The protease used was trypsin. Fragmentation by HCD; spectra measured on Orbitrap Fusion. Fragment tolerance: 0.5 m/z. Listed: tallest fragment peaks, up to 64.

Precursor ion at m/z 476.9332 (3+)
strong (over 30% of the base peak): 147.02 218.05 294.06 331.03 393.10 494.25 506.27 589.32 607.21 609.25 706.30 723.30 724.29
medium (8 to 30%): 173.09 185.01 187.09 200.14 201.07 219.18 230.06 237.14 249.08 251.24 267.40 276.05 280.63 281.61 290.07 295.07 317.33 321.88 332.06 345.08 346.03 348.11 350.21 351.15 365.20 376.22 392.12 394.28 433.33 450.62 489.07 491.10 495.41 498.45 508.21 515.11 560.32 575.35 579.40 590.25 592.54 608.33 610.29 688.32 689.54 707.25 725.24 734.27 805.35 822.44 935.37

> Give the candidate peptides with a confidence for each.
GVHVITVNDYLAK
Est. probability: 0.99

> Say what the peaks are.
ion	m/z
y1	147.02
y2	218.05
y3	331.03
y4	494.25
y5	609.25
y6	723.30
y7	822.44
b3	294.06
b4	393.10
b5	506.27
b6	607.21
b7	706.30
b9	935.37
y2-NH3	201.07
y7-NH3	805.35
b3-H2O	276.05
b7-H2O	688.32
b4 13C	394.28
y4 13C	495.41
b6 13C	608.33
y5 13C	610.29
b7 13C	707.25
y6 13C	724.29